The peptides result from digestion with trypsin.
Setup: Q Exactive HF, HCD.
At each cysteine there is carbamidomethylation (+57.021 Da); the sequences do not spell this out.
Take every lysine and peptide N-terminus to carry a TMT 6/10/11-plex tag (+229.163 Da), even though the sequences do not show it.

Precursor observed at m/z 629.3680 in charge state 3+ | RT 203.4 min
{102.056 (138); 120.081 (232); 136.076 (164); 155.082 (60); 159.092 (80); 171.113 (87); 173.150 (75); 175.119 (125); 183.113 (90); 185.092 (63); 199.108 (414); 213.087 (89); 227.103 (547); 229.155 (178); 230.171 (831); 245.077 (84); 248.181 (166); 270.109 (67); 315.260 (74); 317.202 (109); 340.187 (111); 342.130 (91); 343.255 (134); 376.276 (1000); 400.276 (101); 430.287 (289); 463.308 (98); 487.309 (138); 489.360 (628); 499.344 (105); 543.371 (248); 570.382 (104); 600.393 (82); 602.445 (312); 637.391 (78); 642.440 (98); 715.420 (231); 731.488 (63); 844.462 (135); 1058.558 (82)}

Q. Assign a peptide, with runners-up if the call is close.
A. LGSLDEVDPELLK, probability 99%

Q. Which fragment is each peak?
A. 376.276 [y_1] | 230.171 [cleaved tag] | 489.360 [y_2] | 602.445 [y_3] | 715.420 [b_5] | 487.309 [b_3] | 102.056 [E immonium] | 844.462 [b_6] | 343.255 [b_1] | 340.187 [internal PEL] | 400.276 [b_2] | 342.130 [internal DPE] | 1058.558 [b_8] | 600.393 [b_4] | 315.260 [a_1] | 731.488 [y_4]

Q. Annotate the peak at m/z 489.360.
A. m/z 489.360: y_2, the last 2 residues (LK), charge 1+.

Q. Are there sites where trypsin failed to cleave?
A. Zero missed sites.

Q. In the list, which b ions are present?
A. b1, b2, b3, b4, b5, b6 and b8.